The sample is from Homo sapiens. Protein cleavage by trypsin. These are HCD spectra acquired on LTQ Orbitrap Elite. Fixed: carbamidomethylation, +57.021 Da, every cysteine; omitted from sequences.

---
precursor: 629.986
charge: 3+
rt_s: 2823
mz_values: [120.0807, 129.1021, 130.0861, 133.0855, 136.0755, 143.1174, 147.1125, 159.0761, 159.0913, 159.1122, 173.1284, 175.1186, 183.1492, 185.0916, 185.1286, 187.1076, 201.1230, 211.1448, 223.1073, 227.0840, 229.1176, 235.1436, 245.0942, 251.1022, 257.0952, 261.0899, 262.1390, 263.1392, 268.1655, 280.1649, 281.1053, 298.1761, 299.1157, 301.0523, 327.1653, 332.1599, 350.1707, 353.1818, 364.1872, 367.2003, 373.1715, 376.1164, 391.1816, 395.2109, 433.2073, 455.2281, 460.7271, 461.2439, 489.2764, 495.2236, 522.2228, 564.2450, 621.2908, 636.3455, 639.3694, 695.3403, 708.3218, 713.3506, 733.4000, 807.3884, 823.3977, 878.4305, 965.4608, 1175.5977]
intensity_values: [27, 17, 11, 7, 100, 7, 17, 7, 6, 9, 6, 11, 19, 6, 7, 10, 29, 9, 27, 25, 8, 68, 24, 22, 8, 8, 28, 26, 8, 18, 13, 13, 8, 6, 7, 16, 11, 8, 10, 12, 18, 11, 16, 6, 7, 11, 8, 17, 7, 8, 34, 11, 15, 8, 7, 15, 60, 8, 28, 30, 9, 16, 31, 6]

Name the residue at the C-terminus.
K, lysine.

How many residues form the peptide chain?
A total of 17 residues.

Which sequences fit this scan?
YVSYISPLSAVSVMEDK, 0.99

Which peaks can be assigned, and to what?
147.1125 y(1), 262.1390 y(2), 391.1816 y(3), 522.2228 y(4), 621.2908 y(5), 708.3218 y(6), 807.3884 y(7), 878.4305 y(8), 965.4608 y(9), 1175.5977 y(11), 263.1392 b(2), 350.1707 b(3), 713.3506 b(6), 129.1021 y(1)-H2O, 130.0861 y(1)-NH3, 373.1715 y(3)-H2O, 332.1599 b(3)-H2O, 495.2236 b(4)-H2O, 695.3403 b(6)-H2O, 235.1436 a(2), 159.0761 int SA, 159.1122 int VS-CO, 173.1284 int IS-CO, 183.1492 int PL-CO, 185.0916 int SP, 187.1076 int VS, 201.1230 int IS, 211.1448 int PL, 223.1073 int SY-CO, 251.1022 int SY, 261.0899 int ME, 280.1649 int ISP-H2O, 298.1761 int ISP, 364.1872 int SYI, 376.1164 int MED, 136.0755 imm Y

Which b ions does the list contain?
b2, b3 and b6.